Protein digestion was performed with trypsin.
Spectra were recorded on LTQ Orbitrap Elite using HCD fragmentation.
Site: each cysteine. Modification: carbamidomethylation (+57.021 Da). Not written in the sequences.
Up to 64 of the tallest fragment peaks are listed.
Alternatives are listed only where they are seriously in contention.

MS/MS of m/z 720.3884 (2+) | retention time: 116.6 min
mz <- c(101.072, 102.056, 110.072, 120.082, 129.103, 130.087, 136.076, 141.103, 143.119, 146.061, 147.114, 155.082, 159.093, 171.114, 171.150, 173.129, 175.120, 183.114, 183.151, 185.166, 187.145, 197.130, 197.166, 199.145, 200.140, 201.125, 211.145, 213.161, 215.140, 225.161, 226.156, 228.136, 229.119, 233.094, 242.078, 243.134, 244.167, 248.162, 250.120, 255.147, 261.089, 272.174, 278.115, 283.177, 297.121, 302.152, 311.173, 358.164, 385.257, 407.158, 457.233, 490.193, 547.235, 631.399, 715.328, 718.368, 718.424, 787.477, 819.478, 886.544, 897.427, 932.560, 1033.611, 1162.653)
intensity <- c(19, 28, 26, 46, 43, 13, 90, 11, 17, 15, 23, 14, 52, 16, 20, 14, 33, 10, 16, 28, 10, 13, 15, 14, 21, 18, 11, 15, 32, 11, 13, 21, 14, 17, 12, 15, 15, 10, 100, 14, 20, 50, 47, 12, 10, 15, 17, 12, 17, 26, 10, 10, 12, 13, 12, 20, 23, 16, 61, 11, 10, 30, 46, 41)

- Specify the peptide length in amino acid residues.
  12 residues long.

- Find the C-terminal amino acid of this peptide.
  R (arginine).

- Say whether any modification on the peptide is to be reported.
  No, none.

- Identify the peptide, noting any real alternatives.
  1) NYETLTSFVIPR - 90%

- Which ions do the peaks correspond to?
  {"175.120": "y1", "272.174": "y2", "385.257": "y3", "631.399": "y5", "718.424": "y6", "819.478": "y7", "932.560": "y8", "1033.611": "y9", "1162.653": "y10", "278.115": "b2", "407.158": "b3", "255.147": "y2-NH3", "261.089": "b2-NH3", "490.193": "b4-H2O", "250.120": "a2", "183.151": "internal-IP-CO", "185.166": "internal-VI-CO", "187.145": "internal-TL-CO", "197.130": "internal-TL-H2O", "211.145": "internal-IP", "213.161": "internal-VI", "215.140": "internal-TL", "102.056": "imm E", "120.082": "imm F", "136.076": "imm Y"}